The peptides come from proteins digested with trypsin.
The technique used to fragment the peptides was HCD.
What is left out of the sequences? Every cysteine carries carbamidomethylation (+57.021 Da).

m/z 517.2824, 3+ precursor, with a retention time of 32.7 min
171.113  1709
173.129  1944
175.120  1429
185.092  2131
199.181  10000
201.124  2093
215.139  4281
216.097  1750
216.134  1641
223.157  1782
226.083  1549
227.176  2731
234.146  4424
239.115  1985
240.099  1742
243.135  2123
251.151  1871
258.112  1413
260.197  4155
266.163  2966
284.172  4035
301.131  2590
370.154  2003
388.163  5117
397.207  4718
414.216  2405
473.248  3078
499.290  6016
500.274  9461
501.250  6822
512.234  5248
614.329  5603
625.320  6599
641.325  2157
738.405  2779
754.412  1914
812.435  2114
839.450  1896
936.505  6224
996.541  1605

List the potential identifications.
LSYHIPTIIDYSK, 99%

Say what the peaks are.
173.129 a(2), 201.124 b(2), 216.134 y(2)-H2O, 234.146 y(2), 370.154 int SYH-H2O, 388.163 int SYH, 397.207 y(3), 414.216 int YHI, 473.248 a(4), 501.250 b(4), 512.234 y(4), 614.329 b(5), 625.320 y(5), 738.405 y(6), 812.435 b(7), 839.450 y(7), 936.505 y(8)

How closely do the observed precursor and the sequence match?
Expected m/z 517.2802; deviation +4.2 ppm.

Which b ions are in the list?
b2, b4, b5 and b7.

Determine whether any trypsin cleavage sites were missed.
There are none.